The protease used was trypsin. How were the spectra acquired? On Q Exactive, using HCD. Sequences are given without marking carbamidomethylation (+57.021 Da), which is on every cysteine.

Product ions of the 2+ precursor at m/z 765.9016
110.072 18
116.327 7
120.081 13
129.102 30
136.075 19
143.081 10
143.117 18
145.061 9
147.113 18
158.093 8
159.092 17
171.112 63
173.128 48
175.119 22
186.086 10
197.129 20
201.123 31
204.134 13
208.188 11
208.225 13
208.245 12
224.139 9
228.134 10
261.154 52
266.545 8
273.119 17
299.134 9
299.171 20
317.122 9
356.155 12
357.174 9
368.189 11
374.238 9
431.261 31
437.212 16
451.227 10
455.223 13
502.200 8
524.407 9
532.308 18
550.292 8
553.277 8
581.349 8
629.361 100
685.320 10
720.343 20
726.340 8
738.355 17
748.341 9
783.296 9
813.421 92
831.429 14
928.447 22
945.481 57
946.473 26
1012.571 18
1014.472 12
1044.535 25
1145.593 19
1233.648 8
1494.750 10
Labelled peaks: 129.102 [y1-18], 143.117 [a2], 145.061 [internal-GS], 147.113 [y1], 159.092 [imm W], 171.112 [b2], 173.128 [internal-TV-28], 186.086 [internal-GAG], 201.123 [internal-TV], 204.134 [y2], 224.139 [b3-18], 228.134 [internal-GLG], 261.154 [y3], 273.119 [internal-GAGS], 299.171 [b4], 317.122 [internal-NW[Oxidation]], 368.189 [b5-18], 374.238 [y4], 431.261 [y5], 532.308 [y6], 629.361 [y7], 813.421 [y8-18], 831.429 [y8], 928.447 [y9-17], 945.481 [y9], 1044.535 [y10], 1145.593 [y11]
ID: IGAGSTVNW[Oxidation]PTGLGGK [0.90]
Molecular formula: C67H107N19O22
Calculated mass: 1529.7838 Da
Error: +3.2 ppm
Share of listed intensity explained: 65%
Bond coverage: 13 of 15
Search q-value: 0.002
Residues whose order the peaks leave open: I1-G2, A3-G4